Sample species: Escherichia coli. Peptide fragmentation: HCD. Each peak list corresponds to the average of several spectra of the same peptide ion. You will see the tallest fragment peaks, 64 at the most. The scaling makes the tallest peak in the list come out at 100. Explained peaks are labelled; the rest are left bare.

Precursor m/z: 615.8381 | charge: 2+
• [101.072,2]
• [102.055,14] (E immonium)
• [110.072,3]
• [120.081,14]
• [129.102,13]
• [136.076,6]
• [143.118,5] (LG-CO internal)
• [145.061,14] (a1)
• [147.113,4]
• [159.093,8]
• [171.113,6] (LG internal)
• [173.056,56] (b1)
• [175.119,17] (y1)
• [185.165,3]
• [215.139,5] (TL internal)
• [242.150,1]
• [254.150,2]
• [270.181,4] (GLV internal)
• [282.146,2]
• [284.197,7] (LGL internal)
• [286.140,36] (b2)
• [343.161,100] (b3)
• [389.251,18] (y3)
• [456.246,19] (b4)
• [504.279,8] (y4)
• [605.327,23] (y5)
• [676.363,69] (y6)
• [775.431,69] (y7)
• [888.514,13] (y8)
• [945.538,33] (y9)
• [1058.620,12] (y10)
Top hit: (+43.01)-ELGLVATDTLR
Probability correct: 99%
Next best: none
PTMs: carbamylation on the N-terminus
Chemical formula: C52H91N15O19
Calculated mass: 1229.6616 Da
Matched intensity: 90%
Bond coverage: 9 of 10
From protein: 4-hydroxy-tetrahydrodipicolinate synthase (dapA, P0A6L2)
Protein positions: 258-268
Protein's organism: Escherichia coli